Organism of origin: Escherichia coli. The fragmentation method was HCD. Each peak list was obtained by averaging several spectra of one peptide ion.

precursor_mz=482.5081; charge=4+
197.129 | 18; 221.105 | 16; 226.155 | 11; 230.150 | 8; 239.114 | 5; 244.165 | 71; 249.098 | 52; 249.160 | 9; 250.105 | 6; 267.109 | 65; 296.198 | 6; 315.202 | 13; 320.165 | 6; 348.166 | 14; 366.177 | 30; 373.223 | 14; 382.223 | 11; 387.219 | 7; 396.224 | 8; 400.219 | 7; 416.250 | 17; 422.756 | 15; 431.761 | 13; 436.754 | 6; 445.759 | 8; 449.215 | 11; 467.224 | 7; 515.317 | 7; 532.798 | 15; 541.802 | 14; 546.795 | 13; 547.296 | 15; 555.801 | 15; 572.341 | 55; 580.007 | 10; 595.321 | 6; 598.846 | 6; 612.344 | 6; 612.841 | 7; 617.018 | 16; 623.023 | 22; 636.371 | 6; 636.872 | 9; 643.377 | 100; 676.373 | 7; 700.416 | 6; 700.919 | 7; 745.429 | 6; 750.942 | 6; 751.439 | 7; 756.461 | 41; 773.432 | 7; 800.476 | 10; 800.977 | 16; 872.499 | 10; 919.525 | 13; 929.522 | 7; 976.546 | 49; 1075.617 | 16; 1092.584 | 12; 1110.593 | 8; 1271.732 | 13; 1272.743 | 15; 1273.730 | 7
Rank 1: HEM(ox)NKPVVGYIAGVTAPK - 99%
Formula: C86H139N23O25S | Calculated monoisotopic mass: 1926.0033 Da | Bonds covered: 13 of 17 | Order not fixed by the main ion series: H1-E2, M3-N4, P6-V7, P17-K18
Peak identities: 244.165 is y2 | 315.202 is y3 | 416.250 is y4 | 515.317 is y5 | 572.341 is y6 | 643.377 is y7 | 756.461 is y8 | 919.525 is y9 | 976.546 is y10 | 1075.617 is y11 | 1271.732 is y13 | 636.371 is y13^2 | 700.416 is y14^2 | 267.109 is b2 | 226.155 is y2-H2O | 249.160 is y5-H2O^2 | 249.098 is b2-H2O | 239.114 is a2 | 197.129 is internal PV | 296.198 is internal PVV | 320.165 is internal VGY | 250.105 is b2-H2O+i | 636.872 is y13^2+i | 700.919 is y14^2+i | 1272.743 is y13+i | 1273.730 is y13+2i